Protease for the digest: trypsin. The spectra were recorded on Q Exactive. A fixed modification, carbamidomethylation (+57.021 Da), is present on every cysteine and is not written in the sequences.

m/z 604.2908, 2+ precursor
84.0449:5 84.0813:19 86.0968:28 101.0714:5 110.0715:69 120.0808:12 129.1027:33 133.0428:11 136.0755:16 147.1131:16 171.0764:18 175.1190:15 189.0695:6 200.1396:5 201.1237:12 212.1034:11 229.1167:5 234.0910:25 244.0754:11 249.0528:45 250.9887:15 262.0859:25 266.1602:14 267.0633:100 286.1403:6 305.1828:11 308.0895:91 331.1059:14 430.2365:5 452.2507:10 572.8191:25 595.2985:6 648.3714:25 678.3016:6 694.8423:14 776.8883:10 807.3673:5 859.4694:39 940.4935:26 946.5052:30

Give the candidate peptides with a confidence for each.
CTSPNPVFSAK - 0.99

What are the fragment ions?
147.1131  y1
305.1828  y3
452.2507  y4
648.3714  y6
859.4694  y8
430.2365  y8^2
946.5052  y9
262.0859  b2
129.1027  y1-H2O
200.1396  y2-H2O
201.1237  y2-NH3
244.0754  b2-H2O
331.1059  b3-H2O
133.0428  a1
234.0910  a2
286.1403  TSP internal
84.0813  immonium K-NH3
120.0808  immonium F